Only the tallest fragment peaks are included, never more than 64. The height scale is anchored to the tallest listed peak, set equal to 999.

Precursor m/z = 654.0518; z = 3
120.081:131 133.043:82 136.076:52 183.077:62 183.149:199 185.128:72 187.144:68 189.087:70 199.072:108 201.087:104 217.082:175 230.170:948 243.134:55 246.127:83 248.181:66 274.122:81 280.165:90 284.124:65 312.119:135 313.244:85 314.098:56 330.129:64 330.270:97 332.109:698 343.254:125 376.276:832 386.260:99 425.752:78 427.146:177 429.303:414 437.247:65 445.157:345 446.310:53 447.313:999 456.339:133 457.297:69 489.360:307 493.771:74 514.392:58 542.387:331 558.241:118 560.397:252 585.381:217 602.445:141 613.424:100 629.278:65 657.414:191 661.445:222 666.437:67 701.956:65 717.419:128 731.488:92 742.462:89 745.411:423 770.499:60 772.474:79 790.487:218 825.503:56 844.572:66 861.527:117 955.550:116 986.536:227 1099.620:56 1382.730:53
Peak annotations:
376.28  y1 +K[+229.1629]
447.31  y2 +A
560.40  y3 +L
661.45  y4 +T
790.49  y5 +E
861.53  y6 +A
666.44  y8²⁺ +K[+229.1629]L
701.96  y9²⁺ +A
201.09  b2 +[+42.0106]-AS
330.13  b3 +E
445.16  b4 +D
558.24  b5 +I
629.28  b6 +A
986.54  b7 +K[+229.1629]
493.77  b7²⁺
1099.62  b8 +L
429.30  y2-H2O
542.39  y3-H2O
772.47  y5-H2O
183.08  b2-H2O
312.12  b3-H2O
427.15  b4-H2O
1382.73  b11-H2O
314.10  internal SED-H2O
332.11  internal SED
613.42  internal AK[+229.1629]LA
657.41  internal DIAK[+229.1629]
230.17  cleaved tag
Shortlist:
- [+42.0106]-ASEDIAK[+229.1629]LAETLAK[+229.1629], probability 99%
PTMs: acetylation on the N-terminus, a TMT 6/10/11-plex tag on K7 and a TMT 6/10/11-plex tag on K14
Calculated monoisotopic mass: 1959.1294 Da
Error: +2.1 ppm
Explained intensity: 64%
Backbone bonds with an ion: 12 of 13
From protein: Ran GTPase-activating protein 1 (RANGAP1, P46060)
Position in protein: 2-15
Neutral mass: 1959.134 Da

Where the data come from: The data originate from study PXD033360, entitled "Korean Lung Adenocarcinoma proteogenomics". Source species: Homo sapiens. Digest: trypsin. Recorded with HCD fragmentation (instrument: Q Exactive).